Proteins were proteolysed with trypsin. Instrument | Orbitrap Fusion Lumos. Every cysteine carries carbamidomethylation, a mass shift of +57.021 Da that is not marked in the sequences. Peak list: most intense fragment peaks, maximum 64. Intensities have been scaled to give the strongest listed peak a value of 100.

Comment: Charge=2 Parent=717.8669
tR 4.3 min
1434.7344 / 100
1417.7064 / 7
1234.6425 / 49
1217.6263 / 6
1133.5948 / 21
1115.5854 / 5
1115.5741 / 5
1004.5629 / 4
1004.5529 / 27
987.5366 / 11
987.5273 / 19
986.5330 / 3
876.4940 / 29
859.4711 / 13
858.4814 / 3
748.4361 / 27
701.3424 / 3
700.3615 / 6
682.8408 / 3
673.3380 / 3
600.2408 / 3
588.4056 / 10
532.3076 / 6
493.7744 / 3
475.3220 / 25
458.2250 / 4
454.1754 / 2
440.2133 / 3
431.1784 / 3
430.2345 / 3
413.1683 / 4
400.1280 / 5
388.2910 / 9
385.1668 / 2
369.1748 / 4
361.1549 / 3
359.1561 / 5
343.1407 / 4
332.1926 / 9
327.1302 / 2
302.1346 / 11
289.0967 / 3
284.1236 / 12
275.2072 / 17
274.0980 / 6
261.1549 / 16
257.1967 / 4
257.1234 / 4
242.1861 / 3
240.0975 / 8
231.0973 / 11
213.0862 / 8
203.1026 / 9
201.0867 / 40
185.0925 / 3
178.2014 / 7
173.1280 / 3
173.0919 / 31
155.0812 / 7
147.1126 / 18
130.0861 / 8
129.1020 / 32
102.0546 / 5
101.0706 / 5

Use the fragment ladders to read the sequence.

Since the precursor at m/z 717.8669 has charge 2+, its neutral mass is 1433.719 Da.

For the y series, read from the C-terminus and start from water plus a proton (19.018):
y1 147.1126: +128.0948 = K
y2 275.2072: +128.0946 = K
y3 388.2910: +113.0838 = L/I
y4 475.3220: +87.0310 = S
y5 588.4056: +113.0836 = L/I
y6 748.4361: +160.0305 = C(+57.02)
y7 876.4940: +128.0579 = Q
y8 1004.5529: +128.0589 = Q
y9 1133.5948: +129.0419 = E
y10 1234.6425: +101.0477 = T
Step from the last y ion to MH+: 200.08 = a gap, perhaps A + E

From the N-terminus, the b series, with one proton (1.007) as its origin:
b2 201.0867: +200.0794 = a gap, perhaps A + E
b3 302.1346: +101.0479 = T
b4 431.1784: +129.0438 = E

These singly charged ions give only part of the sequence: {200.0794}TEQQCLSLKK. Any L could be I.

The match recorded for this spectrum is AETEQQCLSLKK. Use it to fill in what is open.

Gap 200.0794 -> AE (200.080)
The peptide's calculated mass is 1433.718 Da.

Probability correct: 0.99
Fragment matches:
1234.6425,y(10)
201.0867,b(2)
129.1020,y(1)-H2O
173.0919,a(2)
876.4940,y(7)
748.4361,y(6)
1004.5529,y(8)
475.3220,y(4)
1133.5948,y(9)
987.5273,y(8)-NH3
147.1126,y(1)
275.2072,y(2)
859.4711,y(7)-NH3
284.1236,b(3)-H2O
231.0973,internal ET
302.1346,b(3)
588.4056,y(5)
388.2910,y(3)
203.1026,internal ET-CO
130.0861,y(1)-NH3
213.0862,internal ET-H2O
1217.6263,y(10)-NH3
1115.5854,y(9)-H2O
102.0546,immonium E
359.1561,internal TEQ
101.0706,immonium Q
257.1967,y(2)-H2O
257.1234,internal QQ
413.1683,b(4)-H2O
343.1407,internal CLS-H2O
361.1549,internal CLS
431.1784,b(4)
242.1861,internal LK
430.2345,y(7)-NH3 2+
493.7744,y(8)-H2O 2+
858.4814,y(7)-H2O
289.0967,internal QC
673.3380,y(11)-H2O 2+
986.5330,y(8)-H2O